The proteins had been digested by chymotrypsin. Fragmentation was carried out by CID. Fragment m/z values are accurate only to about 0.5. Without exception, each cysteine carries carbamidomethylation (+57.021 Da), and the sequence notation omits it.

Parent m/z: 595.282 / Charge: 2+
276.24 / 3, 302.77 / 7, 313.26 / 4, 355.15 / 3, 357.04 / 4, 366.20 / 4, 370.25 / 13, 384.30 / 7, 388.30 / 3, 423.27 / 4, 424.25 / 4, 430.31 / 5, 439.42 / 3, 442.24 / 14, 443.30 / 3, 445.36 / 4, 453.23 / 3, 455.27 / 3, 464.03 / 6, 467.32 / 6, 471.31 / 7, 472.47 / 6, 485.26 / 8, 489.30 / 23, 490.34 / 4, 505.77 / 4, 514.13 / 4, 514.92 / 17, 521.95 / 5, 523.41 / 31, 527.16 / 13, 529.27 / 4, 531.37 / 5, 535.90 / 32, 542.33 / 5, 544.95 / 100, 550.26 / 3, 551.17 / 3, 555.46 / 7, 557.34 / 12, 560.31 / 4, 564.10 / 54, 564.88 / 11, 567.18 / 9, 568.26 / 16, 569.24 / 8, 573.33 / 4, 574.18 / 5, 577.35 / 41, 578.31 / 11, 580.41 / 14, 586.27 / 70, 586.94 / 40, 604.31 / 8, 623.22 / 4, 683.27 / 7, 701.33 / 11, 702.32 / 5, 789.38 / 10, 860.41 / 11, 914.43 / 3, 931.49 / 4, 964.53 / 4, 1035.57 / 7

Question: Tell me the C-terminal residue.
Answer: Threonine (T).

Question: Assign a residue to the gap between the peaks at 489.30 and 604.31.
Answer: Spacing 115.01 -> aspartate (D), residue mass 115.03.

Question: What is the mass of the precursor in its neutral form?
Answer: From (m/z − 1.00728) × 2 we get 1188.549 Da.

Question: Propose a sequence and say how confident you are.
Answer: GSPAASDDGRRT, probability 99%

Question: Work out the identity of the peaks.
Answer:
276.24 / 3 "y2", 302.77 / 7 "none", 313.26 / 4 "b4", 355.15 / 3 "none", 357.04 / 4 "none", 366.20 / 4 "b5-H2O", 370.25 / 13 "none", 384.30 / 7 "b5", 388.30 / 3 "none", 423.27 / 4 "none", 424.25 / 4 "none", 430.31 / 5 "none", 439.42 / 3 "none", 442.24 / 14 "none", 443.30 / 3 "none", 445.36 / 4 "none", 453.23 / 3 "b6-H2O", 455.27 / 3 "none", 464.03 / 6 "none", 467.32 / 6 "none", 471.31 / 7 "none", 472.47 / 6 "none", 485.26 / 8 "none", 489.30 / 23 "y4", 490.34 / 4 "y4 isotope", 505.77 / 4 "none", 514.13 / 4 "none", 514.92 / 17 "none", 521.95 / 5 "none", 523.41 / 31 "y10²⁺", 527.16 / 13 "none", 529.27 / 4 "none", 531.37 / 5 "none", 535.90 / 32 "b11²⁺", 542.33 / 5 "none", 544.95 / 100 "none", 550.26 / 3 "none", 551.17 / 3 "none", 555.46 / 7 "none", 557.34 / 12 "none", 560.31 / 4 "none", 564.10 / 54 "none", 564.88 / 11 "none", 567.18 / 9 "y11²⁺", 568.26 / 16 "b7-H2O", 569.24 / 8 "none", 573.33 / 4 "none", 574.18 / 5 "none", 577.35 / 41 "none", 578.31 / 11 "none", 580.41 / 14 "none", 586.27 / 70 "none", 586.94 / 40 "none", 604.31 / 8 "y5", 623.22 / 4 "none", 683.27 / 7 "b8-H2O", 701.33 / 11 "b8", 702.32 / 5 "none", 789.38 / 10 "y7-NH3", 860.41 / 11 "y8-NH3", 914.43 / 3 "b10", 931.49 / 4 "y9-NH3", 964.53 / 4 "none", 1035.57 / 7 "none"

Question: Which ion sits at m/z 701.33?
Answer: The ion at m/z 701.33 is b8, corresponding to the first 8 residues (GSPAASDD), charge 1+.

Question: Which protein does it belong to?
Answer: Inter-alpha-trypsin inhibitor heavy chain H4 (ITIH4, Q14624), residues 885 to 896.

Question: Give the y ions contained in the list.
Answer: y2, y4, y5, y10 and y11.

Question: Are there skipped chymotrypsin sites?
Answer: Zero missed sites.